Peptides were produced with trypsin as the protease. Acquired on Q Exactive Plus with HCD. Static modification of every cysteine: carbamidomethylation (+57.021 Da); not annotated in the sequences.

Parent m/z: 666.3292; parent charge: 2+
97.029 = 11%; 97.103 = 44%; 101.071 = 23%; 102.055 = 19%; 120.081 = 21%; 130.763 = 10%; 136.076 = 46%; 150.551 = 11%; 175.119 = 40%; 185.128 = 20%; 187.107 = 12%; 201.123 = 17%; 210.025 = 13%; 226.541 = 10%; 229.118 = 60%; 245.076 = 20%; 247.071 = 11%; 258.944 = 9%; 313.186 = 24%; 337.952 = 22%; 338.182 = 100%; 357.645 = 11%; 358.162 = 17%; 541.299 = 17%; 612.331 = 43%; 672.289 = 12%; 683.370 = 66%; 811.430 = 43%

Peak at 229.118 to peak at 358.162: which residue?
The peaks are 129.044 apart, matching glutamate (E) with residue mass 129.043.

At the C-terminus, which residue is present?
Arginine (R).

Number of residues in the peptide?
Residue count: 11.

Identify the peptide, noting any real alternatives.
LDEYQAAVEQR(+10.01) (prob. 0.99)

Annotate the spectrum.
185.128	y1
313.186	y2
541.299	y4
612.331	y5
683.370	y6
811.430	y7
229.118	b2
358.162	b3
201.123	a2
245.076	DE internal
101.071	immonium Q
102.055	immonium E
136.076	immonium Y

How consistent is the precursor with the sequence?
The deviation from the calculated m/z of 666.3269 is +3.4 ppm.